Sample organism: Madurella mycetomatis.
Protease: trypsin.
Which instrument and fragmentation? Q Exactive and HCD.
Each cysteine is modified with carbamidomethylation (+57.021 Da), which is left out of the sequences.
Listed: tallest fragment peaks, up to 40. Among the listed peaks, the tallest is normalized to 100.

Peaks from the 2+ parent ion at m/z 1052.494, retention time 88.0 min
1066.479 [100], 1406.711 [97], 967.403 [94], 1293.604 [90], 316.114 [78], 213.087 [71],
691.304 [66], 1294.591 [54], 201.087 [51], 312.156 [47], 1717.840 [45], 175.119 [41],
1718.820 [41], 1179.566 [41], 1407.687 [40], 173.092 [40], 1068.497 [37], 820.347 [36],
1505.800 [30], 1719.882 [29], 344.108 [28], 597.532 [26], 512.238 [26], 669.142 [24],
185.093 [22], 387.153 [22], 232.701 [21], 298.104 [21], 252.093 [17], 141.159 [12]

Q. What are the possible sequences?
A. AEDAPDVLNLVFESAENDR
Confidence: 99%

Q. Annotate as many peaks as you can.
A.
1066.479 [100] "y9", 1406.711 [97] "y12", 967.403 [94] "y8", 1293.604 [90] "y11", 316.114 [78] "b3", 213.087 [71] "int. PD",
691.304 [66] "y6", 1294.591 [54] "unassigned", 201.087 [51] "b2", 312.156 [47] "int. PDV", 1717.840 [45] "y15", 175.119 [41] "y1",
1718.820 [41] "unassigned", 1179.566 [41] "y10", 1407.687 [40] "unassigned", 173.092 [40] "a2", 1068.497 [37] "unassigned", 820.347 [36] "y7",
1505.800 [30] "unassigned", 1719.882 [29] "unassigned", 344.108 [28] "unassigned", 597.532 [26] "unassigned", 512.238 [26] "unassigned", 669.142 [24] "unassigned",
185.093 [22] "int. PD-CO", 387.153 [22] "b4", 232.701 [21] "unassigned", 298.104 [21] "b3-H2O", 252.093 [17] "unassigned", 141.159 [12] "unassigned"

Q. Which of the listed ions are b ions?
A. b2, b3 and b4.

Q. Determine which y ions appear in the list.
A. y1, y6, y7, y8, y9, y10, y11, y12 and y15.